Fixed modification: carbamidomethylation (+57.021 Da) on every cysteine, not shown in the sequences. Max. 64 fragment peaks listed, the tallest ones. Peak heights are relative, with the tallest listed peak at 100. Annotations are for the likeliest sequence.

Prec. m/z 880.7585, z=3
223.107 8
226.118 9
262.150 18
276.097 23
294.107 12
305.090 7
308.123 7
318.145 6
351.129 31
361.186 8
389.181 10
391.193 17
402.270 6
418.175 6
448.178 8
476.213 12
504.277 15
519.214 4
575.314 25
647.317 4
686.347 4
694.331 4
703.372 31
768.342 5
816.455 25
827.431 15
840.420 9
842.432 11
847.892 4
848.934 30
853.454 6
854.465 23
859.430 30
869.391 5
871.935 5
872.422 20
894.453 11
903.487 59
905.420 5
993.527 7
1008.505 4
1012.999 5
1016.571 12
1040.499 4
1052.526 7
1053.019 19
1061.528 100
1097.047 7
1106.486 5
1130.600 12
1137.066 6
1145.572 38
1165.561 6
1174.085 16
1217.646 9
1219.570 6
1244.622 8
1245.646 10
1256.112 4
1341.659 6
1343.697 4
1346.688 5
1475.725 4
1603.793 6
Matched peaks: 262.150 -> y2 +SR | 391.193 -> y3 +E | 504.277 -> y4 +L | 575.314 -> y5 +A | 703.372 -> y6 +Q | 816.455 -> y7 +L | 903.487 -> y8 +S | 1016.571 -> y9 +L | 1217.646 -> y11 +SN | 1346.688 -> y12 +E | 1475.725 -> y13 +E | 1603.793 -> y14 +Q | 1012.999 -> y19^2 | 1061.528 -> y20^2 +P | 1097.047 -> y21^2 +A | 1145.572 -> y22^2 +P | 1174.085 -> y23^2 +G | 294.107 -> b2 +(+43.01)-SY | 351.129 -> b3 +G | 448.178 -> b4 +P | 519.214 -> b5 +A | 869.391 -> b17^2 | 686.347 -> y6-17 | 1052.526 -> y20-18^2 | 1053.019 -> y20-17^2 | 1137.066 -> y22-17^2 | 276.097 -> b2-18 | 226.118 -> internal GPA | 318.145 -> internal YGP | 389.181 -> internal YGPA
Top candidate: (+43.01)-SYGPAPGAGHVQEESNLSLQALESR (high)
Calculated mass: 2639.2576 Da
Mass error: -1.5 ppm
Backbone bonds with an ion: 17 of 24
Protein's organism: Homo sapiens
Order not fixed by the main ion series: S1-Y2, G7-V11, S15-N16, S24-R25

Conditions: Material from Homo sapiens was analysed. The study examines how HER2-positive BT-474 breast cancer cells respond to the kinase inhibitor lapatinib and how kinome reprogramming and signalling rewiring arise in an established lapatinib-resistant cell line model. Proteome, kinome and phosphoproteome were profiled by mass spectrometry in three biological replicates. Sample details: strain: BT-474; material: cultured breast cancer cells; extract: full proteome, hydrophilic strong anion exchange fractionation; fraction: 12. Enzyme: trypsin. Precursor fragmentation: HCD.